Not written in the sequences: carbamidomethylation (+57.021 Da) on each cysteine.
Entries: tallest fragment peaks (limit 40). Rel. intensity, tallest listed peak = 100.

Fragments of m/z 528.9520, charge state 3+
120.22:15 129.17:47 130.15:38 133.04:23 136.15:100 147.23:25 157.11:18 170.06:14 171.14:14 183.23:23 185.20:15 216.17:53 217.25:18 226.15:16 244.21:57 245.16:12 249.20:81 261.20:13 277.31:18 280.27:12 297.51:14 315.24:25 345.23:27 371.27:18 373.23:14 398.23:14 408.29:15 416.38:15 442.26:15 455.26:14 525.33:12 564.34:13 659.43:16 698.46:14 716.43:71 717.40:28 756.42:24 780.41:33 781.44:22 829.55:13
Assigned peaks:
y8	716.43
y2	244.21
b2	216.17
y1-H2O	129.17
y8 13C	717.40
y3	345.23
y1	147.23
b3	315.24
b7	756.42
y7	659.43
y4	416.38
y8-H2O	698.46
y9	829.55
b5	525.33
Best candidate: TNVPICALGGSVATPK, confident, 99%
Chemical formula: C68H117N19O22S; Calculated mass: 1583.8341 Da; Precursor error: +0.0 ppm; Explained intensity: 41%; Cleavages seen: 10 of 15; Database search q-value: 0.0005; Order taken from the database: T1-N2, P4-I5, C6-A7, G10-V12

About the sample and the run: Sample source (organism): Flavobacterium sp. 316. Proteolytic enzyme: trypsin. Measurements were performed with Orbitrap Fusion ETD as the instrument. Fragment masses are of low resolution, good to about 0.5 m/z.